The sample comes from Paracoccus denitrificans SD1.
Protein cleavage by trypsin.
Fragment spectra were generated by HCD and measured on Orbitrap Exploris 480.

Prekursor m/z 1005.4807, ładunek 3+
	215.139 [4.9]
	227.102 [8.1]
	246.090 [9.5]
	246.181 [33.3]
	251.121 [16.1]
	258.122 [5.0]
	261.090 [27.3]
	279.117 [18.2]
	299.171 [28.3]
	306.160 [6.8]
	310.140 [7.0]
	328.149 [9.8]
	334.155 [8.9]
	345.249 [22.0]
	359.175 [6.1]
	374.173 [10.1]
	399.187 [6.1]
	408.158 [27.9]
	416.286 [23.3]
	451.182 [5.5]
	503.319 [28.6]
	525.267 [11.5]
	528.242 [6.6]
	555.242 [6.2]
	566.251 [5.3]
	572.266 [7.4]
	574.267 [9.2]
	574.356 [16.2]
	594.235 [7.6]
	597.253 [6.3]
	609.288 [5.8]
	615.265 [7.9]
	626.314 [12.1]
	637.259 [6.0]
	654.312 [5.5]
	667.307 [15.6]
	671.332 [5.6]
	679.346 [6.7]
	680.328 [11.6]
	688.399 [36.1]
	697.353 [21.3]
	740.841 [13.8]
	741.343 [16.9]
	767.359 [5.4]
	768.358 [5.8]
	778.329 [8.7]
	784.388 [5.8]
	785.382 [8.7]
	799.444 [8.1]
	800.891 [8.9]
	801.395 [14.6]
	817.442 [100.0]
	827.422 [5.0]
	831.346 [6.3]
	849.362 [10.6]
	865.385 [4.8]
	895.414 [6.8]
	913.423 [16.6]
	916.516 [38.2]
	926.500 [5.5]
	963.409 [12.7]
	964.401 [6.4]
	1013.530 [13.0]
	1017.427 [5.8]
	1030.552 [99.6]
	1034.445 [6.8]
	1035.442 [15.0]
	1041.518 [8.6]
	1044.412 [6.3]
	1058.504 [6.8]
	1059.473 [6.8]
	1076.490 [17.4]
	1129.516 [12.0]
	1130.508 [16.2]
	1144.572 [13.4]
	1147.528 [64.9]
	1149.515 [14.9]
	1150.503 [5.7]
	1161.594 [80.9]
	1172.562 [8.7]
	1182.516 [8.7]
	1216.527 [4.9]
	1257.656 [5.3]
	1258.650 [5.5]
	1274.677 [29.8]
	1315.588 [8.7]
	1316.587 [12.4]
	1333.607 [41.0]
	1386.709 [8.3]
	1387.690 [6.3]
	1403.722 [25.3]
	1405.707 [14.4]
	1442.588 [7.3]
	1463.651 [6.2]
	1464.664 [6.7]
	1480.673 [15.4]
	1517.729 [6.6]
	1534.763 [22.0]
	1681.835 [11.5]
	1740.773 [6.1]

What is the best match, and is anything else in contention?
LANPETASEYAWFMELMNVENASAVVK - near certain

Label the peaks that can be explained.
817.442: y8
1030.552: y10
1161.594: y11
1147.528: b11
1333.607: b12
916.516: y9
688.399: y7
246.181: y2
1274.677: y12
503.319: y5
299.171: b3
408.158: internal FME
261.090: internal ME
1403.722: y13
416.286: y4
1534.763: y14
345.249: y3
697.353: b7
279.117: internal FM
1076.490: b10
913.423: b9
1130.508: b11-NH3
574.356: y6
251.121: internal FM-CO
1480.673: b13
1144.572: y11-NH3
1013.530: y10-NH3
1316.587: b12-NH3
626.314: b6
1129.516: b11-H2O
680.328: b7-NH3
1681.835: y15
525.267: b5
374.173: internal MEL
328.149: internal PET
246.090: internal MN
334.155: internal WF
1315.588: b12-H2O
227.102: internal PE
615.265: internal PETASE
594.235: internal WFME
310.140: internal PET-H2O
895.414: b9-H2O
1059.473: b10-NH3
306.160: internal WF-CO
679.346: b7-H2O
1464.664: b13-NH3 isotope
1517.729: y14-NH3
1463.651: b13-NH3
1740.773: b15
399.187: internal PETA
359.175: internal LMN
784.388: b8
609.288: b6-NH3
451.182: internal ASEY
1258.650: y12-NH3 isotope
767.359: b8-NH3
1257.656: y12-NH3
258.122: internal AW

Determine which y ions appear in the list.
y2, y3, y4, y5, y6, y7, y8, y9, y10, y11, y12, y13, y14 and y15.